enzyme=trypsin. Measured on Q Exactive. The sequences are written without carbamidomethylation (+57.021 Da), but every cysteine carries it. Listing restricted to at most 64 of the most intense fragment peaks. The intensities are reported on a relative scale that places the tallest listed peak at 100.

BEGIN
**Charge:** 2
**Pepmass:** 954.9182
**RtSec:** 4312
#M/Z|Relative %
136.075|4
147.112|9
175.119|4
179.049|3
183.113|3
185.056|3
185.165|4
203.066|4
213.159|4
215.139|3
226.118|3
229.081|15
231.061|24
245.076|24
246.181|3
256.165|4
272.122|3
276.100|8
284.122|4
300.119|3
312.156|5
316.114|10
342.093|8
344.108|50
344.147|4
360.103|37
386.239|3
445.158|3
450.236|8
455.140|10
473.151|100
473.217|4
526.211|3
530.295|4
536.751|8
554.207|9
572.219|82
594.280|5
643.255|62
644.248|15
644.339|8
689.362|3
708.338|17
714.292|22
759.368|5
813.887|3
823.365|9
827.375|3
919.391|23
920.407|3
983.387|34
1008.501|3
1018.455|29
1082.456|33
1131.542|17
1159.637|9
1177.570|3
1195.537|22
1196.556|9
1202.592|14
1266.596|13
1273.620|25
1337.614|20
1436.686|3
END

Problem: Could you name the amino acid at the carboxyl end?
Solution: Lysine (K).

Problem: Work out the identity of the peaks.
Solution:
  147.112 y1 +K
  246.181 y2 +V
  450.236 y4 +GM(ox)
  708.338 y7 +NGS
  823.365 y8 +D
  983.387 y9 +C
  1082.456 y10 +V
  1195.537 y11 +L
  1337.614 y13 +AA
  1436.686 y14 +V
  229.081 b2 +(ac)-AD
  344.108 b3 +D
  473.151 b4 +E
  572.219 b5 +V
  643.255 b6 +A
  714.292 b7 +A
  827.375 b8 +L
  386.239 y4-CH4SO
  530.295 y6-CH4SO
  644.339 y7-CH4SO
  919.391 y9-CH4SO
  1018.455 y10-CH4SO
  1131.542 y11-CH4SO
  1273.620 y13-CH4SO
  455.140 b4-H2O
  554.207 b5-H2O
  316.114 a3
  445.158 a4
  185.165 int LV-CO
  203.066 int DD-CO
  213.159 int LV
  231.061 int DD
  245.076 int DE
  256.165 int AAL
  342.093 int DDE-H2O
  344.147 int DEV
  360.103 int DDE

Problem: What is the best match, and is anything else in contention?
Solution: (ac)-ADDEVAALVCDNGSGM(ox)VK (prob. 99%)

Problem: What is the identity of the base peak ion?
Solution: Ion b4 is the peak at m/z 473.151: the first 4 residues (ADDE), charge 1+.